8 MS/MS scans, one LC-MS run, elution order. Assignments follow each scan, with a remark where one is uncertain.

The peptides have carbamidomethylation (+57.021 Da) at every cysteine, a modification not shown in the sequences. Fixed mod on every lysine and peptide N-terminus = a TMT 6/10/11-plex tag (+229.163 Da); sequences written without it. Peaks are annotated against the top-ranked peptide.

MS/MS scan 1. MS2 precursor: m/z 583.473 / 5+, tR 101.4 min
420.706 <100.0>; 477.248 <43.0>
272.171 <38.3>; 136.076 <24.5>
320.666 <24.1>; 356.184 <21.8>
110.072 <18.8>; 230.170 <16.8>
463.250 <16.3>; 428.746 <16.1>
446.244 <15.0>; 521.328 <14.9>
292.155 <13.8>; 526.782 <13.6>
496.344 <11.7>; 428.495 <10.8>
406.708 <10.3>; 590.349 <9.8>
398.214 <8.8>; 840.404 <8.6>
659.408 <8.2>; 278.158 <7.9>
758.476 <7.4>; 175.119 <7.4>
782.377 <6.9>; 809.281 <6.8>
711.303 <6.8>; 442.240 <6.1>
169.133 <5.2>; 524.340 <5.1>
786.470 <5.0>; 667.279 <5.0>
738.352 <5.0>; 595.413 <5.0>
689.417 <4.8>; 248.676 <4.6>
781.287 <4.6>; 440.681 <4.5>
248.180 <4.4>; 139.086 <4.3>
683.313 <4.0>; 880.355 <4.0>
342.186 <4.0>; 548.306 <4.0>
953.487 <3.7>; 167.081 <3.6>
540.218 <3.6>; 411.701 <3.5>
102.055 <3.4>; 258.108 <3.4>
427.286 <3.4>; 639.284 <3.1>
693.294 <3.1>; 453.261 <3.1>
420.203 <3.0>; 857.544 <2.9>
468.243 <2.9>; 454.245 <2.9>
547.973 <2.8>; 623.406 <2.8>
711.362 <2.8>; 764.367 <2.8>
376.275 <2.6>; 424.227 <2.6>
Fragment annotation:
175.119  y1 +R
272.171  y2 +P
540.218  y4 +TS[Phospho]
446.244  b2 +TD
292.155  b3 2+ +H
320.666  b4 2+ +G
711.362  b5 +A
356.184  b5 2+
840.404  b6 +E
420.706  b6 2+
953.487  b7 +I
477.248  b7 2+
526.782  b8 2+ +V
442.240  y4-H3PO4
781.287  y7-H3PO4
880.355  y8-H3PO4
440.681  y8-H3PO4 2+
411.701  b6-H2O 2+
468.243  b7-H2O 2+
258.108  int. GAE
521.328  int. YK
102.055  imm. E
110.072  imm. H
136.076  imm. Y
230.170  tag ion
Putative peptide: TDHGAEIVYKS[Phospho]PVVS[Phospho]GDTS[Phospho]PR
Reliability: good, 85%
Alternative assignments: TDHGAEIVY[Phospho]KSPVVS[Phospho]GDTS[Phospho]PR - speculative, 10%
Modifications: phosphorylation on S11, phosphorylation on S15 and phosphorylation on S19; Monoisotopic mass: 2912.3165 Da; Bonds covered: 10 of 20; Species: Mus musculus

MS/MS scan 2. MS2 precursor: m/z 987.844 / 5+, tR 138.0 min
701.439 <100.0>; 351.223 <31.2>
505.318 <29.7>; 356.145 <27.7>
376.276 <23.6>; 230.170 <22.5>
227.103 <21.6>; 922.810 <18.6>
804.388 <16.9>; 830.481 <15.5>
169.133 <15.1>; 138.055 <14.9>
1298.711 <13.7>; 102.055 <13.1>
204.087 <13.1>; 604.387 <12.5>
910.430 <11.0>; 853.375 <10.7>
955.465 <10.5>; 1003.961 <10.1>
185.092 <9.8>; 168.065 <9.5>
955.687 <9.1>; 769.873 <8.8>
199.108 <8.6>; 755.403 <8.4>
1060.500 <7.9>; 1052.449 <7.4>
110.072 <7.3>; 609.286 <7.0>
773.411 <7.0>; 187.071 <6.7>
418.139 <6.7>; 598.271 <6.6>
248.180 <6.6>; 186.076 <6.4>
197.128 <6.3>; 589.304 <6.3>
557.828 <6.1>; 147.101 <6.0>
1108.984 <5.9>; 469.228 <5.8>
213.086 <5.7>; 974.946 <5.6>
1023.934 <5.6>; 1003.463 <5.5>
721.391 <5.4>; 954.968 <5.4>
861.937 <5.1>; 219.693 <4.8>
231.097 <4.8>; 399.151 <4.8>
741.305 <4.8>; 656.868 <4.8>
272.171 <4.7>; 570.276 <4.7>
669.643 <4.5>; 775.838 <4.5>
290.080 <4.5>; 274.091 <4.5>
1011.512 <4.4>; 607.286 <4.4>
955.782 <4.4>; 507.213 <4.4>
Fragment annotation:
376.276  y1 +K
505.318  y2 +E
604.387  y3 +V
701.439  y4 +P
351.223  y4 2+
830.481  y5 +E
1298.711  y9
589.304  b3 +ETE
755.403  y11-H2O 2+
557.828  b6-H3PO4 2+
769.873  b10-H3PO4 2+
853.375  b11-H3PO4 2+
1023.934  b14-H3PO4 2+
1052.449  b15-H3PO4 2+
1108.984  b16-H3PO4 2+
169.133  int. PV-CO
185.092  int. PD-CO
187.071  int. EG
197.128  int. PV
199.108  int. TP
213.086  int. PD
227.103  int. PE
231.097  int. TE
290.080  int. EC
356.145  int. PEE
399.151  int. PDEG
418.139  int. CEQ
469.228  int. PEEL
598.271  int. PEELE
102.055  imm. E
230.170  tag ion
Putative peptide: ETEVS[Phospho]KGS[Phospho]AES[Phospho]PDEGITTTEGEGECEQTPEELEPVEK
Reliability: fair, 80%

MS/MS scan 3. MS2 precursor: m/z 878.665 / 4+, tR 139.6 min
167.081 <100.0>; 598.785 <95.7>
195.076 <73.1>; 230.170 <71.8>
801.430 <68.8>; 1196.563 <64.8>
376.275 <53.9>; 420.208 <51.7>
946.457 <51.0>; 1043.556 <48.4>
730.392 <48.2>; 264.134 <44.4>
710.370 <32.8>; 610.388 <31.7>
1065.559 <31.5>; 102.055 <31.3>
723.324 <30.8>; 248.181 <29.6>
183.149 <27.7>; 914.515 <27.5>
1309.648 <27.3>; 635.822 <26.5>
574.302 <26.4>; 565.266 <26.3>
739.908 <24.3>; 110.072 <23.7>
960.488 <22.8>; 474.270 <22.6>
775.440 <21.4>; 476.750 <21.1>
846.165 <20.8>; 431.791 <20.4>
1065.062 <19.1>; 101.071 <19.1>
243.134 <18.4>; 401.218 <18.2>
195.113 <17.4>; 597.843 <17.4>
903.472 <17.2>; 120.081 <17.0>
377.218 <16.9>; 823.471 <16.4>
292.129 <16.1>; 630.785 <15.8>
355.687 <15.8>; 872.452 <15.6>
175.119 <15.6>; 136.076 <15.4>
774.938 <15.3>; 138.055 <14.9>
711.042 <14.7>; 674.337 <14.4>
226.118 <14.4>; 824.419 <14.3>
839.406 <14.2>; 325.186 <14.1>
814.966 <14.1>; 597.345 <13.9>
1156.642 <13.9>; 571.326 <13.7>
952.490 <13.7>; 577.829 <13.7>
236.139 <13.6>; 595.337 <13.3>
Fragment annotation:
376.275  y1 +K
610.388  y3 +PH
635.822  y9 2+
595.337  b3 +EVH
710.370  b4 +D
355.687  b4 2+
839.406  b5 +E
420.208  b5 2+
952.490  b6 +L
476.750  b6 2+
1196.563  b8 +ED
598.785  b8 2+
1309.648  b9 +L
872.452  y14-H3PO4 2+
102.055  imm. E
110.072  imm. H
230.170  tag ion
Putative peptide: EVHDELEDLPS[Phospho]PPPPLS[Phospho]PPPTTS[Phospho]PHK
Reliability: tentative, 60%
Alternative assignments: EVHDELEDLPS[Phospho]PPPPLS[Phospho]PPPT[Phospho]TSPHK - speculative, 15%; EVHDELEDLPS[Phospho]PPPPLS[Phospho]PPPTT[Phospho]SPHK - speculative, 10%
Species: Mus musculus

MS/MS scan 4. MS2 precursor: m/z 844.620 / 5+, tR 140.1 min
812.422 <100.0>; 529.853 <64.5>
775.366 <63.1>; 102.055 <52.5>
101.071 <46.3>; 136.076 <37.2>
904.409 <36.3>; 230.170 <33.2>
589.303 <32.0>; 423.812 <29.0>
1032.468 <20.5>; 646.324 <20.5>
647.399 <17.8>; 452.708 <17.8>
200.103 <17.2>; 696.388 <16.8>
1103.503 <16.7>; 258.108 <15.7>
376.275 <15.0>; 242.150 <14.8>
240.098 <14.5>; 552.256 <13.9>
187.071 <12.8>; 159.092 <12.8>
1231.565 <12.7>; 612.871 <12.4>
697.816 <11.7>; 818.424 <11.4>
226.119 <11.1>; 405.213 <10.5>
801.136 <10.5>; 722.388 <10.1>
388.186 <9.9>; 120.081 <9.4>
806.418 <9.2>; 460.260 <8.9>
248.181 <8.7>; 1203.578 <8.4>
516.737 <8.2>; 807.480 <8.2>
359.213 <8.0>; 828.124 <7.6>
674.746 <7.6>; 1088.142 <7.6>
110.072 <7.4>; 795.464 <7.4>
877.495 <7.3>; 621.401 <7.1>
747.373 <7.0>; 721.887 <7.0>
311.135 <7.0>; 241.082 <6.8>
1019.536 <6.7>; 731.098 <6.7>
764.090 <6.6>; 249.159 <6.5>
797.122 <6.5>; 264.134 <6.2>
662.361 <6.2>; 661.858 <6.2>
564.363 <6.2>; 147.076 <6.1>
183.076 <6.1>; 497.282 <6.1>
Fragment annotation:
376.275  y1 +K
423.812  y3 2+ +LK
529.853  y5 2+ +PD
359.213  b1 +E
460.260  b2 +T
589.303  b3 +E
646.324  b4 +G
775.366  b5 +E
904.409  b6 +E
1032.468  b7 +Q
1103.503  b8 +A
1231.565  b9 +Q
564.363  y6-H3PO4 2+
696.388  y8-H3PO4 2+
747.373  a5
405.213  int. QYL
101.071  imm. Q
102.055  imm. E
136.076  imm. Y
230.170  tag ion
Putative peptide: ETEGEEQAQYLQVTS[Phospho]CPKIPS[Phospho]S[Phospho]PDLKK
Reliability: tentative, 55%
Alternative assignments: ETEGEEQAQYLQVT[Phospho]SCPKIPS[Phospho]S[Phospho]PDLKK - speculative, 35%
Species: Mus musculus

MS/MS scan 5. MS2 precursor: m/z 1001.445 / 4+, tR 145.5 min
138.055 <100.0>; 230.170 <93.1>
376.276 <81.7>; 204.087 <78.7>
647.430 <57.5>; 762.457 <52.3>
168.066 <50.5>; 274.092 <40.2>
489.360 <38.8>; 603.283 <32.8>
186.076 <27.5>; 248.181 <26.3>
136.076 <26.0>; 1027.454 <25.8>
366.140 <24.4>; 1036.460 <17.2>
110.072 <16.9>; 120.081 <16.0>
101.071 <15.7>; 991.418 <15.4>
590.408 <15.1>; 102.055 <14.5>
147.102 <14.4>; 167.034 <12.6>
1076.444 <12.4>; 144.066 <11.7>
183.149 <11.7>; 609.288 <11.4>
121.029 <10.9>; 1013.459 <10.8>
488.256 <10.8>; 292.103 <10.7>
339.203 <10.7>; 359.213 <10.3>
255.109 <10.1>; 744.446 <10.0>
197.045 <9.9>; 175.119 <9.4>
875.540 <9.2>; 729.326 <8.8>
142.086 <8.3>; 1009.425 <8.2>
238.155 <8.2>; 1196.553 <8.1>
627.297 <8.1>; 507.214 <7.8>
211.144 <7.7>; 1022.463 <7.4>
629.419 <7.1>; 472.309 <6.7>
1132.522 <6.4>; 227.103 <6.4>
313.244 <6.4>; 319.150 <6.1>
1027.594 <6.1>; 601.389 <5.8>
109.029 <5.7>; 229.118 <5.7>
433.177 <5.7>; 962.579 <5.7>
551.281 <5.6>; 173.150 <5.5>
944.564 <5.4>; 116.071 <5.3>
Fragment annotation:
376.276  y1 +K
489.360  y2 +I
590.408  y3 +T
647.430  y4 +G
762.457  y5 +D
875.540  y6 +L
962.579  y7 +S
359.213  b1 +E
488.256  b2 +E
603.283  b3 +D
629.419  y4-H2O
744.446  y5-H2O
944.564  y7-H2O
729.326  b5-H3PO4
991.418  b7-H3PO4
1076.444  b14-H3PO4 2+
339.203  int. PLQ
101.071  imm. Q
102.055  imm. E
120.081  imm. F
136.076  imm. Y
230.170  tag ion
Putative peptide: EEDGS[Phospho]FDYS[Phospho]DEDNKPLQGS[Phospho]QTSLDGTIK
Reliability: speculative, 20%
Alternative assignments: EEDGS[Phospho]FDYSDEDNKPLQGS[Phospho]QTS[Phospho]LDGTIK - speculative, 10%; EEDGS[Phospho]FDYS[Phospho]DEDNKPLQGSQTS[Phospho]LDGTIK - speculative, 10%; EEDGS[Phospho]FDYSDEDNKPLQGSQT[Phospho]S[Phospho]LDGTIK - speculative, 10%

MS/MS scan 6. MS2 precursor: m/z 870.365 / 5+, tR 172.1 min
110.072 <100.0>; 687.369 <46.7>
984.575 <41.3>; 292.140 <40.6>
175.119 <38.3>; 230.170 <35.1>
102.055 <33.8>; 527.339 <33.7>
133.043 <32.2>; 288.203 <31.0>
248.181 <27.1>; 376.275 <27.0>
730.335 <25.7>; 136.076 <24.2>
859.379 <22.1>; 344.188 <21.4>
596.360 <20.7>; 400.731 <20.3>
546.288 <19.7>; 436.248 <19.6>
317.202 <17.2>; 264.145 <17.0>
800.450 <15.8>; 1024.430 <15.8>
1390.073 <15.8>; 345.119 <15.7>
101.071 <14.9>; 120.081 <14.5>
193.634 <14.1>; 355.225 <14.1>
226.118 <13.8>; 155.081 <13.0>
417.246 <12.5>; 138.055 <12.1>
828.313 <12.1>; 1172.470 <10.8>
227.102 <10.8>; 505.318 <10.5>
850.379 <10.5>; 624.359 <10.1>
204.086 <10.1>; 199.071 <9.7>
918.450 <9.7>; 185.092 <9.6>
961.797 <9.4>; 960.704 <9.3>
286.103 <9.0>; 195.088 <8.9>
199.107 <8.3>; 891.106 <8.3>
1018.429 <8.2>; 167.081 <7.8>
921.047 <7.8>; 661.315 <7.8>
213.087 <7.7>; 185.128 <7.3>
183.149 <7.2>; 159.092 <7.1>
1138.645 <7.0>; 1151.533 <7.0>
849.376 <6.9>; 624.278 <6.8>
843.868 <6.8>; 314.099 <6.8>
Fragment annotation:
175.119  y1 +R
288.203  y2 +L
417.246  y3 +E
546.288  y4 +E
661.315  y5 +D
828.313  y6 +S[Phospho]
317.202  b1 +S
527.339  b3 +PL
687.369  b4 +C
800.450  b5 +L
984.575  b7 +AL
1138.645  b9 +PG
730.335  y6-H3PO4
859.379  y7-H3PO4
226.118  int. PGA
292.140  int. PGH
102.055  imm. E
110.072  imm. H
133.043  imm. C(cam)
230.170  tag ion
Putative peptide: SPLCLALPGHPGALEGRPEEDEDT[Phospho]EDS[Phospho]EES[Phospho]DEELR
Reliability: fair, 65%

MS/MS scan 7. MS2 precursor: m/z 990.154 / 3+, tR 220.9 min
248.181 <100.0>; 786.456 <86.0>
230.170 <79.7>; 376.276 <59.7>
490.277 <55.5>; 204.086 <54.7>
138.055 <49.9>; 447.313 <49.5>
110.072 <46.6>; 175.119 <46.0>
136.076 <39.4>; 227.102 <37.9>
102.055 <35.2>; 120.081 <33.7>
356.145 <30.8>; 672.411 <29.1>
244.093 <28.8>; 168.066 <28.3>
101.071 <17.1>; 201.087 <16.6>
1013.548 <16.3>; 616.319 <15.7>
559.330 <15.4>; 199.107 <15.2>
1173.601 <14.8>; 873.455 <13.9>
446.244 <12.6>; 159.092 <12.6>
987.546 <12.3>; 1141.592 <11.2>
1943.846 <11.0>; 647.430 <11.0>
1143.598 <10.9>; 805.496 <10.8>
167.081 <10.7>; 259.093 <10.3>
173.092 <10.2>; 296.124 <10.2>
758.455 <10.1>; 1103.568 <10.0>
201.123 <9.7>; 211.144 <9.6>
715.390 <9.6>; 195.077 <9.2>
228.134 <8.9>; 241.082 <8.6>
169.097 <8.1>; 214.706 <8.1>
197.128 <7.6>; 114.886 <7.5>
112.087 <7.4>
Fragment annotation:
175.119  y1 +R
490.277  y4 +PFA
446.244  b2 +TD
559.330  b3 +L
672.411  b4 +L
786.456  b5 +N
1141.592  b8 +PEE
616.319  y6-H3PO4
715.390  y7-H3PO4
873.455  y9-H3PO4
758.455  a5
356.145  int. PEE
101.071  imm. Q
102.055  imm. E
112.087  imm. R-NH3
120.081  imm. F
230.170  tag ion
Putative peptide: TDLLNPEEAEDQLADIASVGS[Phospho]PFAR isolated at M+1
Reliability: good, 90%
Modifications: phosphorylation on S21; Monoisotopic mass: 2966.4113 Da; Bonds covered: 7 of 24; Species: Mus musculus

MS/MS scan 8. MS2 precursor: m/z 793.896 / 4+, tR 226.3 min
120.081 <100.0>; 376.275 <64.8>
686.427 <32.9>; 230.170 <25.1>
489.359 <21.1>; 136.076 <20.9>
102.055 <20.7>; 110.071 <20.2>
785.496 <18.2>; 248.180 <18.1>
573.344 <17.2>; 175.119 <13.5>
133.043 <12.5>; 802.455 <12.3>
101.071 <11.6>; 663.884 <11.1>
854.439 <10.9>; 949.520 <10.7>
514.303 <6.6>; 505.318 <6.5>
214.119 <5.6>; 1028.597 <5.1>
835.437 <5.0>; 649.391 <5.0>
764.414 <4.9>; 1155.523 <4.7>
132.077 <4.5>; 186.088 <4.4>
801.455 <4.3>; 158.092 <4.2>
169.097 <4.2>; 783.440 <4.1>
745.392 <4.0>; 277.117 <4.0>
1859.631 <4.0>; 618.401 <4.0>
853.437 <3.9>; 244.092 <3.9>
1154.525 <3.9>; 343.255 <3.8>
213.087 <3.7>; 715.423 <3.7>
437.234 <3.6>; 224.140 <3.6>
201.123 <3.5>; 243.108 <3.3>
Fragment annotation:
376.275  y1 +K
489.359  y2 +I
649.391  y3 +C
764.414  y4 +D
343.255  b1 +I
573.344  b3 +TE
686.427  b4 +I
785.496  b5 +V
101.071  imm. Q
102.055  imm. E
133.043  imm. C(cam)
230.170  tag ion
Putative peptide: ITEIVNQLNALS[Phospho]SLDEDQDDCIK isolated at M+1
Reliability: speculative, 25%
Alternative assignments: ITEIVNQLNALSS[Phospho]LDEDQDDCIK isolated at M+1 - speculative, 25%; ITEIVNQLN[Deamidated]ALS[Phospho]SLDEDQDDCIK - speculative, 20%; ITEIVN[Deamidated]QLNALS[Phospho]SLDEDQDDCIK - speculative, 10%
Species: Mus musculus

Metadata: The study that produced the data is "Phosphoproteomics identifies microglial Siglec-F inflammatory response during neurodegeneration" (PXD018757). The sample derives from Mus musculus. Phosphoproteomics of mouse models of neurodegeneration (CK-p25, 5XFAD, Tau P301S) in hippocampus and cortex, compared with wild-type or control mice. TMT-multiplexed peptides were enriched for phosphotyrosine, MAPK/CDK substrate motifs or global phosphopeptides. Sample details: method: TMT labelled, phosphopeptide enrichment, LC-MS/MS. Protease for the digest: trypsin. These are HCD spectra.